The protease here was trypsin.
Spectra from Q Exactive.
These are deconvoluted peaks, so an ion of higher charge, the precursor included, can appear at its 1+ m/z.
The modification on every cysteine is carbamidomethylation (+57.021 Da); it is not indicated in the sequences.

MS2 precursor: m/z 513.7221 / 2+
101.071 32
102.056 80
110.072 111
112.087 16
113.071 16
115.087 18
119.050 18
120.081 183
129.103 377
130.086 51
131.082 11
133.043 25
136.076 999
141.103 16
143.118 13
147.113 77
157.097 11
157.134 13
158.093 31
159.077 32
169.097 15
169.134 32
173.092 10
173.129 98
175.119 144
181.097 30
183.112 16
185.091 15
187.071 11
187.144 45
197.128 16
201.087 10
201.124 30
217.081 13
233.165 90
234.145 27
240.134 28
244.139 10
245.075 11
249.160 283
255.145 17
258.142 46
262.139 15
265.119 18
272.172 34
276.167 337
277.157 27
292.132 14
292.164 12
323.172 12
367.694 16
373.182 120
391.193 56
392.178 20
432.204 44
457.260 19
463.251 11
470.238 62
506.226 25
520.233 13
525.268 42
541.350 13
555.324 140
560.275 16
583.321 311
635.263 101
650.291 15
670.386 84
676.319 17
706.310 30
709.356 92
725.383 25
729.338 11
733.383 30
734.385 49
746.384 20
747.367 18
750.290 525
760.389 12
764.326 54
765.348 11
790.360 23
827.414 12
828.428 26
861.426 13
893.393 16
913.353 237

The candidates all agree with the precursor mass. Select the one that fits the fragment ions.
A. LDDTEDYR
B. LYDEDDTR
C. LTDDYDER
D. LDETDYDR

Answer: B
Count of matched b and y ions: 2 for A, 9 for B, 2 for C and 2 for D.

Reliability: 0.99
Peaks accounted for: immonium E (102.056) | immonium R-NH3 (112.087) | immonium Y (136.076) | y1-NH3 (158.093) | y1 (175.119) | int. DT (217.081) | int. DE (245.075) | a2 (249.160) | y2 (276.167) | b2 (277.157) | y3-H2O (373.182) | y3 (391.193) | b3 (392.178) | y4 (506.226) | y5 (635.263) | y6 (750.290) | y7 (913.353)